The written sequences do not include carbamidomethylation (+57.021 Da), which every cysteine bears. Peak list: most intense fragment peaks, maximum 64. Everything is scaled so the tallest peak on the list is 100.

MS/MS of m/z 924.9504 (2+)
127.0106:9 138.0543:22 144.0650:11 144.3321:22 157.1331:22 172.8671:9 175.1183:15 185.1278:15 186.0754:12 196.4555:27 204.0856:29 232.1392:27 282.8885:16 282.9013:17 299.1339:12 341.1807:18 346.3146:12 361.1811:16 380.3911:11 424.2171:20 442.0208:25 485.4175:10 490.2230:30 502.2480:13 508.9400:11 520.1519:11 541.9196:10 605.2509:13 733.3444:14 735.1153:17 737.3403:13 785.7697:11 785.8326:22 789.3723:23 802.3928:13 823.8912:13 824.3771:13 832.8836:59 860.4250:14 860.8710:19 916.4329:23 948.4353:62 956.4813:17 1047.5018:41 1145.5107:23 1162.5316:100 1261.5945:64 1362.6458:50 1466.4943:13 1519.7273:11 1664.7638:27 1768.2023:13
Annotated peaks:
- 175.1183: y1 +R
- 232.1392: y2 +G
- 361.1811: y3 +E
- 490.2230: y4 +E
- 605.2509: y5 +D
- 733.3444: y6 +K
- 948.4353: y8 +NT
- 1047.5018: y9 +V
- 1162.5316: y10 +D
- 1261.5945: y11 +V
- 1362.6458: y12 +T
- 789.3723: y14^2+ +SQ
- 1664.7638: y15 +S
- 832.8836: y15^2+
- 185.1278: b2 +AI
- 802.3928: b8
- 1145.5107: y10-17
- 737.3403: y13-17^2+
- 824.3771: y15-17^2+
- 341.1807: b4-18
- 157.1331: a2
- 916.4329: precursor-17^2+
Proposed sequence: AISSQTVDVNTKDEEGR
Confidence: almost certain
Theoretical neutral mass: 1847.8861 Da; Error: +0.1 ppm; Intensity explained: 60%; Bond coverage: 13 of 16; Source protein: Acyl-CoA-binding domain-containing protein 6 (ACBD6, A0A671YL27); Location: 194-210; Species: Sparus aurata; Observed mass: 1847.886 Da; Order not shown by the fragments: A1-I2, S4-Q5, N10-T11

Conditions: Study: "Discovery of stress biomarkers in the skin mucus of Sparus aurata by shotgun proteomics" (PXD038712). The sample was sourced from Sparus aurata. Conditions of this sample: material: skin mucus; treatment: hypoxia. Proteins were subjected to digestion with trypsin. Instrument: Q Exactive.